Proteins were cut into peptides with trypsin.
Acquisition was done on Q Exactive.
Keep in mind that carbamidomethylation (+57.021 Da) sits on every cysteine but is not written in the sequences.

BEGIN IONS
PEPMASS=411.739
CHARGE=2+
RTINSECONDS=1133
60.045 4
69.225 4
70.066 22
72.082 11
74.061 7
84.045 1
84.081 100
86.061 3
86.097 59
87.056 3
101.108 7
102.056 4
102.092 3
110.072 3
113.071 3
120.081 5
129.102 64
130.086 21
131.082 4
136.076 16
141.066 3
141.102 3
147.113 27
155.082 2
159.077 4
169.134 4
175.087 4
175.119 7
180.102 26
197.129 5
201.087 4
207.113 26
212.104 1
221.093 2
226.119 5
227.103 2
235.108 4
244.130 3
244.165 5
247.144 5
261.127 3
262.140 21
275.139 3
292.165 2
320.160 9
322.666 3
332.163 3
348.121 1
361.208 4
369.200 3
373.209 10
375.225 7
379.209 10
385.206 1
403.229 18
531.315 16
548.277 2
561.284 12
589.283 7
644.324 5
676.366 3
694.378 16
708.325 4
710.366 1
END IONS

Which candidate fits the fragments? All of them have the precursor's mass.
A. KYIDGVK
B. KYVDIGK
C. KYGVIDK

Candidate C. Matched b and y ions: 5 for A, 5 for B and 7 for C.

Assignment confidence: 99%
Ions assigned:
72.08,imm(V)
84.08,imm(K-NH3)
86.10,imm(L/I)
101.11,a1
129.10,y1-H2O
130.09,y1-NH3
136.08,imm(Y)
147.11,y1
244.13,y2-H2O
262.14,y2
275.14,b2-NH3
292.17,b2
320.16,internal-YGV
332.16,b3-NH3
375.23,y3
385.21,internal-GVID
403.23,parent-NH3++
531.32,y5
676.37,b6
694.38,y6